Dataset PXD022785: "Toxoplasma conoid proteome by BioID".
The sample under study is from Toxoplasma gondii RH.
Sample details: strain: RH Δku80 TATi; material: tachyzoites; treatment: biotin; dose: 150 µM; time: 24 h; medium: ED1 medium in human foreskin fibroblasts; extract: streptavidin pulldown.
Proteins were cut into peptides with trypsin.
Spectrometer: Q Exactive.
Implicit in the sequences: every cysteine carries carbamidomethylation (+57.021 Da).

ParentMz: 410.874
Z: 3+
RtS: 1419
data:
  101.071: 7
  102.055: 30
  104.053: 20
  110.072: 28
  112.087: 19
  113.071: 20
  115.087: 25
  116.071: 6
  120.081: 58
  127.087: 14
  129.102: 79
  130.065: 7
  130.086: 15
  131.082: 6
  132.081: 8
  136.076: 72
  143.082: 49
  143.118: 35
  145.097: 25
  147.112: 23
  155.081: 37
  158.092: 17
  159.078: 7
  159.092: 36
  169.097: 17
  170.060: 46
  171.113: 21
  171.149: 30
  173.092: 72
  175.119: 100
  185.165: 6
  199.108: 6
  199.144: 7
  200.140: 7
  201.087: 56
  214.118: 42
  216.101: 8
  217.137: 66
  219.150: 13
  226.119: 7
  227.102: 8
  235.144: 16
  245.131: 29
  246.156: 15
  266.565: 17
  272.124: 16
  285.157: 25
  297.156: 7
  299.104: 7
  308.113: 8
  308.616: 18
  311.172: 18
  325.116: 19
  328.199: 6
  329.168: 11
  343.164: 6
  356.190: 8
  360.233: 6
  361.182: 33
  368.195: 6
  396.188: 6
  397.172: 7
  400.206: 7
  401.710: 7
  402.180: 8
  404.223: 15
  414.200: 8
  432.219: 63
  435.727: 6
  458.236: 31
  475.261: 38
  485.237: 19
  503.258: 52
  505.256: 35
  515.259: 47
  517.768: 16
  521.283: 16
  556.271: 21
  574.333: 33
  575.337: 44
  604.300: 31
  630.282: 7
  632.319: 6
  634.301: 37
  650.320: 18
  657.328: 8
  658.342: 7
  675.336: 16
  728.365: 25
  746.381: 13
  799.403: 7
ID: AEAAAAAATAAADR [99%]
PTMs: none; Precursor neutral mass: 1229.600 Da
Fragment matches: 102.055 immonium E, 112.087 immonium R-NH3, 158.092 y1-NH3, 173.092 a2, 175.119 y1, 201.087 b2, 214.118 int AAA, 272.124 b3, 285.157 int AAAA, 329.168 y7-H2O++, 343.164 b4, 361.182 y3, 396.188 b5-H2O, 400.206 y9-H2O++, 414.200 b5, 432.219 y4, 435.727 y10-H2O++, 485.237 b6, 503.258 y5, 556.271 b7, 604.300 y6, 657.328 y7-H2O, 675.336 y7, 728.365 b9, 746.381 y8, 799.403 b10